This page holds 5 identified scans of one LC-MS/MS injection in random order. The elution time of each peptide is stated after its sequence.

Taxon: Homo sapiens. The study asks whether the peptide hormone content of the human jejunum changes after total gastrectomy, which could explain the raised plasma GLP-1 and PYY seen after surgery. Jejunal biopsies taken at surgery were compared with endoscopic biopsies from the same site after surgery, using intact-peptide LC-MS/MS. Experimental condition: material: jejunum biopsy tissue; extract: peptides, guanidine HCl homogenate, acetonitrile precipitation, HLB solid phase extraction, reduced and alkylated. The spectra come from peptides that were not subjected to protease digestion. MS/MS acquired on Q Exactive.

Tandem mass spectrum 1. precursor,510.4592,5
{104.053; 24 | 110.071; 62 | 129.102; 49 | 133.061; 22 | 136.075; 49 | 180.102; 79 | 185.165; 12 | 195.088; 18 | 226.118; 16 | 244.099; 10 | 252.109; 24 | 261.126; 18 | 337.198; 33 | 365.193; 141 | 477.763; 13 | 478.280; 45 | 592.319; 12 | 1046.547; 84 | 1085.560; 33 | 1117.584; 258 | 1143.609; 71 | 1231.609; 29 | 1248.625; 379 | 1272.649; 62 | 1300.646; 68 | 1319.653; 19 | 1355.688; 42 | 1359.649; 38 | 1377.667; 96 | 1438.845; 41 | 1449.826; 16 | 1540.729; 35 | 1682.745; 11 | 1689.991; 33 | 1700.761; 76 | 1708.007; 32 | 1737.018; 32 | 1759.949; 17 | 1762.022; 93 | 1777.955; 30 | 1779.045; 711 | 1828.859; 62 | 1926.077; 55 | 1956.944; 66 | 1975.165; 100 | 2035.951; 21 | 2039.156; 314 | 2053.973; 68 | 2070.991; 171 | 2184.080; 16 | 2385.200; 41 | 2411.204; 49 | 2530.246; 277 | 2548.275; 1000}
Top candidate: HGGLINKKC(+57.02)YEMASHLRRSQY, 99%
Peak assignments: 104.053 imm(M), 110.071 imm(H), 136.075 imm(Y), 195.088 b2, 252.109 b3, 337.198 a4, 365.193 b4, 478.280 b5, 592.319 b6, 1046.547 y8, 1117.584 y9, 1231.609 y10-17, 1248.625 y10, 1272.649 a11, 1300.646 b11, 1359.649 y11-18, 1377.667 y11, 1540.729 y12, 1682.745 y13-18, 1700.761 y13, 1828.859 y14, 1956.944 y15, 2053.973 y16-17, 2070.991 y16, 2184.080 y17, 2411.204 y20, 2548.275 parent
tR = 30.7 min

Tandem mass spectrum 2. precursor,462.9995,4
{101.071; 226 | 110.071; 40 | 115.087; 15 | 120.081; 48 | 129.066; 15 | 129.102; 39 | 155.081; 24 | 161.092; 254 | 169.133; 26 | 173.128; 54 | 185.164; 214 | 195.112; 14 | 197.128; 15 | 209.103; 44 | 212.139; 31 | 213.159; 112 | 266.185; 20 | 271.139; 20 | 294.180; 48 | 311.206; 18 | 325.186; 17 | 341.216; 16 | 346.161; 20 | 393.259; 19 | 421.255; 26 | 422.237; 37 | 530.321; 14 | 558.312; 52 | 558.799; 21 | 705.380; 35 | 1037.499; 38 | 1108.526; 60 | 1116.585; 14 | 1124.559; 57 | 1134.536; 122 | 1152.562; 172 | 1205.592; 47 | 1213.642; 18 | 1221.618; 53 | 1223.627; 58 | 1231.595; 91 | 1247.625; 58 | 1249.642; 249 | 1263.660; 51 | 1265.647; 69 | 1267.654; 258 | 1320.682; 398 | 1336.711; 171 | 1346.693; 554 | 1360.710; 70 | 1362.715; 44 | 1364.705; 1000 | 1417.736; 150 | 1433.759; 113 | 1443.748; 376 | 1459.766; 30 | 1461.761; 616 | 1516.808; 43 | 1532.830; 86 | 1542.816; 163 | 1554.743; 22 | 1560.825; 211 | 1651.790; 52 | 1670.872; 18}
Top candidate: VLAHHFGKEFTPPVQAA, 99%
Peak assignments: 101.071 imm(Q), 110.071 imm(H), 120.081 imm(F), 161.092 y2, 169.133 int. PV-28, 185.164 a2, 195.112 int. PP, 197.128 int. PV, 209.103 int. AH, 213.159 b2, 266.185 b3-18, 271.139 y3-18, 294.180 int. PPV, 325.186 int. PVQ, 346.161 int. AHH, 393.259 a4, 421.255 b4, 422.237 int. PPVQ, 530.321 a5, 558.312 b5, 705.380 b6, 1249.642 b11-18, 1267.654 b11, 1336.711 a12, 1346.693 b12-18, 1364.705 b12, 1433.759 a13, 1443.748 b13-18, 1461.761 b13, 1532.830 a14, 1542.816 b14-18, 1560.825 b14, 1670.872 b15-18
tR = 37.5 min

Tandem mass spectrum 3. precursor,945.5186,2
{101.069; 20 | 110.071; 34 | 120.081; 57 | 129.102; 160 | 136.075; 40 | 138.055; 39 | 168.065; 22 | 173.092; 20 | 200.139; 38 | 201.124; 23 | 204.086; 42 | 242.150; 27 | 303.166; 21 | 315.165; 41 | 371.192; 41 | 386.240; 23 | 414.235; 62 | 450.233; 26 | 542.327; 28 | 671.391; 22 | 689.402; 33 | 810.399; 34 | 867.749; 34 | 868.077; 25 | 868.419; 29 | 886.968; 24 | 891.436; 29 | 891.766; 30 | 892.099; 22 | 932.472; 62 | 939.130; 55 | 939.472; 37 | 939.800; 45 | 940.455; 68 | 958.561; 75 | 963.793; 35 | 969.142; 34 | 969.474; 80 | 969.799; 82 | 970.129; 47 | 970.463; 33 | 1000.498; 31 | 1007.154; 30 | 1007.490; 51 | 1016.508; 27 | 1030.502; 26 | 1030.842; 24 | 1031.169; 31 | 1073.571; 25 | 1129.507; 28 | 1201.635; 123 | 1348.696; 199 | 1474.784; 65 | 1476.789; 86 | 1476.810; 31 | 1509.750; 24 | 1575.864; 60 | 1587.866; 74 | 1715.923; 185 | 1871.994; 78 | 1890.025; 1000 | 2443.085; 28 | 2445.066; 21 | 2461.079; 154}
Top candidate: AKDVKFGADARALMLQGV, 99%
Peak assignments: 101.069 imm(Q), 120.081 imm(F), 200.139 b2, 303.166 y3, 315.165 b3, 386.240 a4, 414.235 b4, 542.327 b5, 671.391 b6-18, 689.402 b6, 886.968 b17^2, 932.472 b9, 958.561 y9, 1073.571 y10, 1201.635 y12, 1348.696 y13, 1474.784 b14, 1476.789 y14, 1575.864 y15, 1587.866 b15, 1715.923 b16, 1890.025 parent
tR = 47.1 min

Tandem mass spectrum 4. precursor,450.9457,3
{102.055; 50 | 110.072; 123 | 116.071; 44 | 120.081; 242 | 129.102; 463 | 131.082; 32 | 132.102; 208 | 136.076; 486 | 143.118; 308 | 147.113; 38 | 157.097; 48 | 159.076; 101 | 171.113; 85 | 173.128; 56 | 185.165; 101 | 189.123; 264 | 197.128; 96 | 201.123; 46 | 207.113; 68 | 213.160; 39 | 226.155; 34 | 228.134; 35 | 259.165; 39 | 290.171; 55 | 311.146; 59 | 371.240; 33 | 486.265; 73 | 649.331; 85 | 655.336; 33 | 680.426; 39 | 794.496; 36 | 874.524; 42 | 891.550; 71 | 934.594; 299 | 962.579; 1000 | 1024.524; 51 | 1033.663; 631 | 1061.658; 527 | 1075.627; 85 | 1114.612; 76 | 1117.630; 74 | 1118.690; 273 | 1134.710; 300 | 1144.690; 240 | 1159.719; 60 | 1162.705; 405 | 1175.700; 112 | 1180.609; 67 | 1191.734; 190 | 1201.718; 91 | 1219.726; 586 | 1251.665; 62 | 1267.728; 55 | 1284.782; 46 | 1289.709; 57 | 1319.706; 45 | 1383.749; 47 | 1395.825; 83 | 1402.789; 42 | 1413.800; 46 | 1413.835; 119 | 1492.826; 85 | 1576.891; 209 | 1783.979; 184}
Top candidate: ALRRTVPPAVTGI, 99%
Peak assignments: 132.102 y1, 171.113 y2-18, 189.123 y2, 290.171 y3, 680.426 b6-17, 794.496 b7, 874.524 b8-17, 891.550 b8, 1033.663 a10, 1061.658 b10, 1134.710 a11, 1144.690 b11-18, 1162.705 b11, 1191.734 a12, 1201.718 b12-18, 1219.726 b12
tR = 36.0 min

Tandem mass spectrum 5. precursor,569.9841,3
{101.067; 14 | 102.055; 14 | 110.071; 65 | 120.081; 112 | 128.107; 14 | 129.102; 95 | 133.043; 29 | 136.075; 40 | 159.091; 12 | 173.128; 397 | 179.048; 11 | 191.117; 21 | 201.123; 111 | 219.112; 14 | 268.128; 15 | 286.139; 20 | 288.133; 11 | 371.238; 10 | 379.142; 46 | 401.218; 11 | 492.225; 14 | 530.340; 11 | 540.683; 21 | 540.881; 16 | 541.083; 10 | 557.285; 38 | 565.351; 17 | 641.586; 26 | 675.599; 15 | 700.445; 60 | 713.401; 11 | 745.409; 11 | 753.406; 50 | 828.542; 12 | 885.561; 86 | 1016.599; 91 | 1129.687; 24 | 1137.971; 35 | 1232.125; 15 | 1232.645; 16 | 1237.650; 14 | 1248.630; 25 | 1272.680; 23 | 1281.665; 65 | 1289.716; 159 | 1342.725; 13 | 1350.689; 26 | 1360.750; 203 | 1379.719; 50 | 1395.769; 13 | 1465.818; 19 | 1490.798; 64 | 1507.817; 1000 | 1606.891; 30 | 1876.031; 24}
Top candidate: TVFAC(+57.02)LMGKGLNRIK, 99%
Peak assignments: 120.081 imm(F), 129.102 y1-18, 133.043 imm(C(cam)), 173.128 a2, 191.117 int. FA-28, 201.123 b2, 219.112 int. FA, 379.142 int. FAC(+57.02), 401.218 b4-18, 492.225 int. FAC(+57.02)L, 530.340 y4, 565.351 y10^2, 700.445 y6, 828.542 y7, 885.561 y8, 1016.599 y9, 1129.687 y10, 1272.680 y11-17, 1289.716 y11, 1360.750 y12, 1490.798 y13-17, 1507.817 y13, 1606.891 y14
tR = 44.5 min